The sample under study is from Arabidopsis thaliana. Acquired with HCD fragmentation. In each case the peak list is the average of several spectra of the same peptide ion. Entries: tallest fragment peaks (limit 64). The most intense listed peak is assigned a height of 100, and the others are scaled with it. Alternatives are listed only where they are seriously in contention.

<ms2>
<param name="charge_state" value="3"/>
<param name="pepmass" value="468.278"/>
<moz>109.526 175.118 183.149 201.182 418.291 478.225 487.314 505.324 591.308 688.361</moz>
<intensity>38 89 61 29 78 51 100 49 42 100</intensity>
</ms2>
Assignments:
y1 175.118
y4 478.225
y5 591.308
y6 688.361
b1 418.291
b2 505.324
b2-H2O 487.314
Match: [iTRAQ8plex]-LSLPPLTSDR (prob. 99%)
Mods: an iTRAQ 8-plex tag on the N-terminus | Calculated monoisotopic mass: 1401.8134 Da | Intensity explained: 80% | Bond coverage: 6 of 9 | Taxon: Arabidopsis thaliana